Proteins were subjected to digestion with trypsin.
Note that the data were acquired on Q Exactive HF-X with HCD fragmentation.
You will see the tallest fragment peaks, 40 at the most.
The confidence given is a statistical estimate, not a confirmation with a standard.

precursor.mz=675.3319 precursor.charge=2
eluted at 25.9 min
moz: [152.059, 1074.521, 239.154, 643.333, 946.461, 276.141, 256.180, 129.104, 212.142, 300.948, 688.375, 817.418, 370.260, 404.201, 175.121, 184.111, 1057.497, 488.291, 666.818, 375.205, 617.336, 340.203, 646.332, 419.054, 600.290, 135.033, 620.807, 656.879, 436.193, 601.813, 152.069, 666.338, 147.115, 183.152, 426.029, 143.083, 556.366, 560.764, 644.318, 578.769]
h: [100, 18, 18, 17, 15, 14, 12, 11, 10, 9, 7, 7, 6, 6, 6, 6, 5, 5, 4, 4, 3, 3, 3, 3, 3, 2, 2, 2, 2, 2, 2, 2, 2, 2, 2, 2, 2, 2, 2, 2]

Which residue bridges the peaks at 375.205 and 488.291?
The observed gap, 113.086, agrees with the residue mass of leucine or isoleucine (L/I), 113.084.

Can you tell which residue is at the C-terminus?
Arginine, R.

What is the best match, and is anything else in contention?
M[Oxidation]KQEEAELAER, 99%

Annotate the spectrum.
1074.52: y9+
643.33: precursor-CH4SO++
946.46: y8+
276.14: b2+
212.14: b2-CH4SO+
688.38: y6+
817.42: y7+
404.20: b3+
175.12: y1+
1057.50: y9-NH3+
488.29: y4+
666.82: precursor-NH3++
375.21: y3+
617.34: y5+
340.20: b3-CH4SO+
601.81: y10++